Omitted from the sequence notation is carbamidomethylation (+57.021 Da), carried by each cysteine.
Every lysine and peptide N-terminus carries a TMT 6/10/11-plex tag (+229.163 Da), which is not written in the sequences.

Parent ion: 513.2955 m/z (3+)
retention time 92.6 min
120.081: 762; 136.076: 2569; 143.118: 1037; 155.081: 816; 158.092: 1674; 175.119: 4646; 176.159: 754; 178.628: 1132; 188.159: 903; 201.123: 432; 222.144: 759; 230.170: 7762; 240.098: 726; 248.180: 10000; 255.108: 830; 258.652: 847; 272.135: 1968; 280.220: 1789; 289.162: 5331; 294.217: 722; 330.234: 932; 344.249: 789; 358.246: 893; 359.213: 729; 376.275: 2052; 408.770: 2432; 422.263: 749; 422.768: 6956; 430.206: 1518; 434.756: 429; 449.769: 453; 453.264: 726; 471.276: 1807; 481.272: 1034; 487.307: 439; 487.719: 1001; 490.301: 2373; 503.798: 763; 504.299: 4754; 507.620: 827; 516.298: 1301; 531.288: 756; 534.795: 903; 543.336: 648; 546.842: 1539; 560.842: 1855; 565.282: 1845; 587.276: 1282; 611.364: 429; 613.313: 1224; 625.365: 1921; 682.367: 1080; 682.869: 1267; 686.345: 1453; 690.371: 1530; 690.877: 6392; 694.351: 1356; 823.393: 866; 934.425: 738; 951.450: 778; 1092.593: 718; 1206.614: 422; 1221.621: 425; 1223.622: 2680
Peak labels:
- y1, 175.119
- y2, 289.162
- y4, 531.288
- y5, 694.351
- y6, 823.393
- y7, 951.450
- b1 2+, 294.217
- b2 2+, 358.246
- b3 2+, 422.768
- b4 2+, 504.299
- b5 2+, 560.842
- b6 2+, 625.365
- y1-NH3, 158.092
- y2-NH3, 272.135
- y7-NH3, 934.425
- p-NH3 3+, 507.620
- imm Y, 136.076
- intact tag, 230.170
Rank 1: KQEYLENR
P(correct): 99%
Modified residues: only the fixed ones
Chemical formula: C62[13C]8H114N16[15N]2O20
Calculated monoisotopic mass: 1536.8666 Da
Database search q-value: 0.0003
From protein: Charged multivesicular body protein 4c (CHMP4C, Q96CF2)
Location: 39-46
Measured neutral mass: 1536.865 Da

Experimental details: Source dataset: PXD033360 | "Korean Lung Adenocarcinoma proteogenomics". The analysed material came from Homo sapiens. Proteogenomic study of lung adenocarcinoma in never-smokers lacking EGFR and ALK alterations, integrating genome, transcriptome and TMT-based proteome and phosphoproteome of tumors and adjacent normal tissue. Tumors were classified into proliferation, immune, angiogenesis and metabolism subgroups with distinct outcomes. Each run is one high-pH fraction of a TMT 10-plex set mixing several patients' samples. The sample: material: lung tissue; clinical group: never-smoker lung adenocarcinoma without EGFR or ALK alteration; extract: tryptic peptides, high-pH reversed-phase fraction, global proteome; fraction: 19. The protease here was trypsin. The measurements used Q Exactive as the mass spectrometer and HCD for fragmentation.